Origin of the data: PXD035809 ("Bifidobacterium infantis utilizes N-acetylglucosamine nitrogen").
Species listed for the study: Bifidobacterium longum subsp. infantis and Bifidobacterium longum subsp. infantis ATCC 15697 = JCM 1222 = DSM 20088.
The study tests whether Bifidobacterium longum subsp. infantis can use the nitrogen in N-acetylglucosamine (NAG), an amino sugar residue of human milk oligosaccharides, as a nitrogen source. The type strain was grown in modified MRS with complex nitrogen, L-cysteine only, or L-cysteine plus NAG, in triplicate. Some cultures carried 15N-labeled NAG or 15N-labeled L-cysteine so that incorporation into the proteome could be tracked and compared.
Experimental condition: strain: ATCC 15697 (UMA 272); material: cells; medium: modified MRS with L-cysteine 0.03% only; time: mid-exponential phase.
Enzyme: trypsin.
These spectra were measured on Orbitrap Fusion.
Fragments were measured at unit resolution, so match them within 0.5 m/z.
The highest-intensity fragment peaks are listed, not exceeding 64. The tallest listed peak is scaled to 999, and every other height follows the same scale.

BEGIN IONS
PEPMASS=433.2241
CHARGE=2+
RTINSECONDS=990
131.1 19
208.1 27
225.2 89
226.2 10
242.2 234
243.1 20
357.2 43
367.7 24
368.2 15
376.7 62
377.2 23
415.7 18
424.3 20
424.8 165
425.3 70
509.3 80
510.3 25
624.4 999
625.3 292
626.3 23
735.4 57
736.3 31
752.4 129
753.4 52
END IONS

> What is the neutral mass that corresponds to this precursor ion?
Multiplying (m/z − 1.00728) by 2 gives a neutral mass of 864.434 Da.

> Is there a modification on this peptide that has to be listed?
No, none.

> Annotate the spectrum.
b2-NH3 (225.2), b2 (242.2), b3 (357.2), y7-H2O 2+ (367.7), y7 2+ (376.7), p-H2O 2+ (424.3), y5 (509.3), y5 isotope (510.3), y6 (624.4), y6 isotope (625.3), y7-NH3 (735.4), y7-NH3 isotope (736.3), y7 (752.4), y7 isotope (753.4)

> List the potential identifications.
{"IQDGSFAK": "near certain"}